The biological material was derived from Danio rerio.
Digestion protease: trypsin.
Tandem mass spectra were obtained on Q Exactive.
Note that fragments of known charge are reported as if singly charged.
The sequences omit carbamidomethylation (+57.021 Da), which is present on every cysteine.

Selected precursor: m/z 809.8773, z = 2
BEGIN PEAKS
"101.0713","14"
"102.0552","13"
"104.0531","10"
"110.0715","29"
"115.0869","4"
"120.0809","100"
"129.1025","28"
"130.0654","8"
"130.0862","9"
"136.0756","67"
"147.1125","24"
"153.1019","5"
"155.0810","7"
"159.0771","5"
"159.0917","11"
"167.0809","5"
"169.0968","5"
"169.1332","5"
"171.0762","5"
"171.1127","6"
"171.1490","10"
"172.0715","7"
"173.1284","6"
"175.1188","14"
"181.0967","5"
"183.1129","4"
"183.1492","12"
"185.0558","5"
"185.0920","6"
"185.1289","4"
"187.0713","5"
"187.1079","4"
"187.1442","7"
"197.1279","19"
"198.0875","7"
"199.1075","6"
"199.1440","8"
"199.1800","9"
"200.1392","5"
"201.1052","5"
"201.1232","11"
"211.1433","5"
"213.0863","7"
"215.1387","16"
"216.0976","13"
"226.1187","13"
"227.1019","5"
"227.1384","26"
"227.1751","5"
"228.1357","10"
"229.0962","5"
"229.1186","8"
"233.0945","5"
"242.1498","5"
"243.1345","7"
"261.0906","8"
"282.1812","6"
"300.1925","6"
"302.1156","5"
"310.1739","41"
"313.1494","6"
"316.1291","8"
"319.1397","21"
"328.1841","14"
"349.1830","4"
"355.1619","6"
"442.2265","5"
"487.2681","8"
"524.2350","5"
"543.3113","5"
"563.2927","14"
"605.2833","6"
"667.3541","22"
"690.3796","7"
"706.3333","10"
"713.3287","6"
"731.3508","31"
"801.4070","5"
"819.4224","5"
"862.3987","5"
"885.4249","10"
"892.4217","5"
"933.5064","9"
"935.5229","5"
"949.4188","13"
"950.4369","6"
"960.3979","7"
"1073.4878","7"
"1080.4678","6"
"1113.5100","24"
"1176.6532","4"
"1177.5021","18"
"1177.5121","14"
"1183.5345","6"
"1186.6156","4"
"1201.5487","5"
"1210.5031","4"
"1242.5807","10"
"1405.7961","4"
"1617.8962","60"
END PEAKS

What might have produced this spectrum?
#1 (ac)-ALTNPMSMPM(ox)GPWK | 99%

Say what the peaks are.
147.1125: y1 +K, 487.2681: y4 +GPW, 731.3508: y6 +PM(ox), 862.3987: y7 +M, 949.4188: y8 +S, 1080.4678: y9 +M, 1177.5121: y10 +P, 227.1384: b2 +(ac)-AL, 328.1841: b3 +T, 442.2265: b4 +N, 129.1025: y1-H2O, 130.0862: y1-NH3, 667.3541: y6-CH4SO, 885.4249: y8-CH4SO, 310.1739: b3-H2O, 199.1440: a2, 300.1925: a3, 302.1156: int(PM(ox)G), 313.1494: int(TNP), 316.1291: int(PMS), 104.0531: M immonium, 159.0917: W immonium

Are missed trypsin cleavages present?
There are none.